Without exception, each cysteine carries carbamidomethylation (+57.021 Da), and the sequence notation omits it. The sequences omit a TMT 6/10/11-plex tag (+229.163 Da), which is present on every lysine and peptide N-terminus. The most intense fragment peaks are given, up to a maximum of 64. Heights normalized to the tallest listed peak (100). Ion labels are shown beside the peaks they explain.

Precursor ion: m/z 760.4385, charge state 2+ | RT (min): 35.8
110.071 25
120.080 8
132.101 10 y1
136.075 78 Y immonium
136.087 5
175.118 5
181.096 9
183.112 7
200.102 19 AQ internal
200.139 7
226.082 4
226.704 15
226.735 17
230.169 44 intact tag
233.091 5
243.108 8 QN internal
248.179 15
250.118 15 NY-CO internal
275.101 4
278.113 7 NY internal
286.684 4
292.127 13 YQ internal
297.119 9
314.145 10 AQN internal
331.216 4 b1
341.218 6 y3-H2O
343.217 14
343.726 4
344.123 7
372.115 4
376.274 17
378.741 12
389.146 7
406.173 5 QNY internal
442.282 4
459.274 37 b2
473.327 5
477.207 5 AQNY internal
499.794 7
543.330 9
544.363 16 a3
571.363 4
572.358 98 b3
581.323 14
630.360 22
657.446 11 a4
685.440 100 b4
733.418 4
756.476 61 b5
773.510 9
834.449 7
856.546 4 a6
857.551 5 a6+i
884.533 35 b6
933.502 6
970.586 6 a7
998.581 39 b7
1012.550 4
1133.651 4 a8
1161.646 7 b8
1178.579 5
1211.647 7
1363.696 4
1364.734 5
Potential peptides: {"TQLIAQNYQVI": 0.90}
Modified residues: only the fixed ones
Precursor mass error: +1.0 ppm
Explained intensity: 67%
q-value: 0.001

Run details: The sample comes from Arabidopsis thaliana. Recorded for this sample: material: whole seedlings. Proteins were subjected to digestion with trypsin. Fragment spectra were generated by HCD and measured on Q Exactive.